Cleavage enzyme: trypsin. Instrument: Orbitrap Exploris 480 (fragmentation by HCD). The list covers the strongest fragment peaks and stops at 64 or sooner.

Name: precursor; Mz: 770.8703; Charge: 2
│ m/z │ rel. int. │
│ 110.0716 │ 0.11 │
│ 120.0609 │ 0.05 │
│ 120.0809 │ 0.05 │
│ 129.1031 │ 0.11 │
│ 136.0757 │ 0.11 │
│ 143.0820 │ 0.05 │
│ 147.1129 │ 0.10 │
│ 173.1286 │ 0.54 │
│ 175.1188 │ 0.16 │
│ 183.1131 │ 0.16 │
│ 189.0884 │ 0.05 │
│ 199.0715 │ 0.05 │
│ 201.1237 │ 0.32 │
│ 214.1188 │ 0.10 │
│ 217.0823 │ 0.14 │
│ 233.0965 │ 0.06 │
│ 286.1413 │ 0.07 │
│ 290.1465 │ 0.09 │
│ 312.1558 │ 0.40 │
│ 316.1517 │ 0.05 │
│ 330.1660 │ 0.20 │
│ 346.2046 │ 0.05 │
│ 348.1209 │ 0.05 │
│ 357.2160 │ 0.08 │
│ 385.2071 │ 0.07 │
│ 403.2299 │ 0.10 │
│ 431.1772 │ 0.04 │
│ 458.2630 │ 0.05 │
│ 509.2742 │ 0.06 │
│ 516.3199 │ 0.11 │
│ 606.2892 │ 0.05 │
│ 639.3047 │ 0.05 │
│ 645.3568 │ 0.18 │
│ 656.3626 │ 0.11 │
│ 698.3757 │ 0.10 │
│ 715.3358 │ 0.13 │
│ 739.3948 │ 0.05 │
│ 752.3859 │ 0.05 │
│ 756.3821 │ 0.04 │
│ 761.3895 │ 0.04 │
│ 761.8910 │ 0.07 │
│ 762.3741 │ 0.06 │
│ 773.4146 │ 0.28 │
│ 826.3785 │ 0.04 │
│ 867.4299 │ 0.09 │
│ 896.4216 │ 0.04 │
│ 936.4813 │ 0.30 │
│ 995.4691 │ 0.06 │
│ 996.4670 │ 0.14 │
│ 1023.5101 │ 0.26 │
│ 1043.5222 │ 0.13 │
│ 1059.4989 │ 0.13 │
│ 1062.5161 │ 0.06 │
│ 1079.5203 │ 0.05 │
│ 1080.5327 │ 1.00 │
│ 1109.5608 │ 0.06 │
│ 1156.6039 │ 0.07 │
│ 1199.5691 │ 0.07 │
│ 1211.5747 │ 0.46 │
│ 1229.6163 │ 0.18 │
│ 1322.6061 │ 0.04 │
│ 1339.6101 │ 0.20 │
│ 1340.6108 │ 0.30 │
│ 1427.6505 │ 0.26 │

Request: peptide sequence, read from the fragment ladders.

The uncharged mass of the precursor at m/z 770.8703 (2+) is 1539.726 Da.

y series from the C-terminal end, starting value H2O + H+ (19.018):
y1 175.1188: +156.1010 = R
y2 290.1465: +115.0277 = D
y3 403.2299: +113.0834 = L/I
y5 645.3568: +242.1269 = a gap that fits E + L/I, or K + N (order open)
y6 773.4146: +128.0578 = Q
y7 936.4813: +163.0667 = Y
y8 1023.5101: +87.0288 = S
y9 1080.5327: +57.0226 = G
y10 1211.5747: +131.0420 = M
y11 1340.6108: +129.0361 = E
y12 1427.6505: +87.0397 = S
Delta (MH+ - last y): 113.08 = L/I

From a start of one proton (1.007), the b ions read from the N-terminal end:
b2 201.1237: +200.1164 = a gap that fits L/I + S, or T + V (order open)
b3 330.1660: +129.0423 = E

These singly charged ions give only part of the sequence: LSEMGSYQ<242.1269>LDR. Each L may be isoleucine.

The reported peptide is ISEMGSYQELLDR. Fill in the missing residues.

EL accounts for the 242.1269 gap (calc. 242.127).
Its calculated mass is 1539.724 Da, and the precursor gives 1539.726.

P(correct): 99%
Assigned peaks: 136.0757: immonium Y, 173.1286: a2+, 175.1188: y1+, 183.1131: b2-H2O+, 189.0884: SE-CO internal, 199.0715: SE-H2O internal, 201.1237: b2+, 217.0823: SE internal, 290.1465: y2+, 312.1558: b3-H2O+, 330.1660: b3+, 348.1209: SEM internal, 403.2299: y3+, 606.2892: y10++, 645.3568: y5+, 756.3821: y6-NH3+, 773.4146: y6+, 936.4813: y7+, 1023.5101: y8+, 1062.5161: y9-H2O+, 1080.5327: y9+, 1211.5747: y10+, 1322.6061: y11-H2O+, 1340.6108: y11+, 1427.6505: y12+
Probably co-isolated: SIDDLEDELYAQK/2 at m/z 769.87, with 147.1129: y1+, 316.1517: b3+, 431.1772: b4+, 509.2742: y4+, 995.4691: y8+